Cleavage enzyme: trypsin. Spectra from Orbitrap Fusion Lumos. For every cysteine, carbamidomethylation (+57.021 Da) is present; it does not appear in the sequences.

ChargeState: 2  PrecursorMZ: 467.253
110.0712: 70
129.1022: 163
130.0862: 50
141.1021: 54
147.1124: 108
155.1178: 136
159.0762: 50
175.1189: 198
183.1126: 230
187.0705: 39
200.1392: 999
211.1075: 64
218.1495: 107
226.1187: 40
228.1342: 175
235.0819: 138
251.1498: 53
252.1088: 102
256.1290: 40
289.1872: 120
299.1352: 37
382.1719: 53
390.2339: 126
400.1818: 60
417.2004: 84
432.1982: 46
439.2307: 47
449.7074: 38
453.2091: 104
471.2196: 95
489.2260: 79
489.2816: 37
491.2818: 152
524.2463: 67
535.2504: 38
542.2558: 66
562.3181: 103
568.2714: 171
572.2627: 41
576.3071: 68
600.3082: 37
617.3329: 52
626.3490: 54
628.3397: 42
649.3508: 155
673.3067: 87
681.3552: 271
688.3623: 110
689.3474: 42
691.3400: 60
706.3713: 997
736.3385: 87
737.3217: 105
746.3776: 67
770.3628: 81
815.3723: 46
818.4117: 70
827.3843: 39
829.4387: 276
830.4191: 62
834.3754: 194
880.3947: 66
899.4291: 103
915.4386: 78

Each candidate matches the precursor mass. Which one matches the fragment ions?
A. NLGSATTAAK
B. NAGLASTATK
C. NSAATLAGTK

A (NLGSATTAAK). b and y ions matched in the spectrum: 9 for A, 1 for B and 1 for C.

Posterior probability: 0.99
What each peak is: 129.1022 (y1-H2O) | 130.0862 (y1-NH3) | 147.1124 (y1) | 159.0762 (int(SA)) | 200.1392 (a2) | 211.1075 (b2-NH3) | 218.1495 (y2) | 228.1342 (b2) | 289.1872 (y3) | 390.2339 (y4) | 491.2818 (y5) | 562.3181 (y6) | 649.3508 (y7) | 688.3623 (y8-H2O) | 689.3474 (y8-NH3) | 706.3713 (y8) | 770.3628 (b9-NH3)